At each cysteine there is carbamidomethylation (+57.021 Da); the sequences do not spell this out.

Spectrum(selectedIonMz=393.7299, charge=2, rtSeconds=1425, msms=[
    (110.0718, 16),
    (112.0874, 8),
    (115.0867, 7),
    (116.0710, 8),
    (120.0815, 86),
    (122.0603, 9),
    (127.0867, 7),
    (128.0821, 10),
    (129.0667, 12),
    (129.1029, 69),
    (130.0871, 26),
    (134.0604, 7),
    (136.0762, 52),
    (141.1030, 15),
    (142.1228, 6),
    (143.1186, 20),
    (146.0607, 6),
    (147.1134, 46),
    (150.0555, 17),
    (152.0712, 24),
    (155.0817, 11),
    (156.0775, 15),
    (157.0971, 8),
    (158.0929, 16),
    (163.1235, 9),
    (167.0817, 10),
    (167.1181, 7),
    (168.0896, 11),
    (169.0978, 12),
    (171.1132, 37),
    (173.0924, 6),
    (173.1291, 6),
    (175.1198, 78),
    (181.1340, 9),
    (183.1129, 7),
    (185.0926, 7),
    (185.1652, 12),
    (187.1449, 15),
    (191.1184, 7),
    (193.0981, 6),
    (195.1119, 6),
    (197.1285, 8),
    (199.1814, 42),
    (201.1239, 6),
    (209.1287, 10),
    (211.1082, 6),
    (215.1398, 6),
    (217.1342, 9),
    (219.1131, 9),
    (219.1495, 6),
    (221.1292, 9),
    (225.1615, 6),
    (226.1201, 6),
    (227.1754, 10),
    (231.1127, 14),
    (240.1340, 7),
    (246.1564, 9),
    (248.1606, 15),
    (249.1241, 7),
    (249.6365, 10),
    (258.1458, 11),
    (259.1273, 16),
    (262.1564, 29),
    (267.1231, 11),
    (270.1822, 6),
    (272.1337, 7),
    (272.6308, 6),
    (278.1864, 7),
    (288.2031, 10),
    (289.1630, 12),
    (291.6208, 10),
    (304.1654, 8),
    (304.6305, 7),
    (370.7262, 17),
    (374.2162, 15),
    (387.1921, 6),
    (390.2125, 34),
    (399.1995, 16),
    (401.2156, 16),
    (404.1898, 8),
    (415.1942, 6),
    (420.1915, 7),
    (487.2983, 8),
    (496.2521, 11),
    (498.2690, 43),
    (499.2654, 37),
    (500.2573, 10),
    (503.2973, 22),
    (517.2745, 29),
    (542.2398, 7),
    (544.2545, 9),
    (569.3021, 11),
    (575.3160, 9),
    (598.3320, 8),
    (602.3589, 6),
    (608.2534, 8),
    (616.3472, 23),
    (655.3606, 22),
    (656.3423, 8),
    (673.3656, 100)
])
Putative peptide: LGVDVQR (0.90)
Modifications: none; Molecular formula: C33H59N11O11; Theoretical neutral mass: 785.4396 Da; Mass error: +7.2 ppm; Matched intensity: 25%; Residues the ladder does not order: D4-Q6
Matched peaks: 112.09: immonium R-NH3, 143.12: a2+, 158.09: y1-NH3+, 171.11: b2+, 175.12: y1+, 270.18: b3+, 499.27: y4-H2O+, 517.27: y4+, 598.33: y5-H2O+, 616.35: y5+, 655.36: y6-H2O+, 656.34: y6-NH3+, 673.37: y6+

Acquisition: The origin of the sample is Homo sapiens. Digested with trypsin. Instrument: Q Exactive; fragmentation: HCD.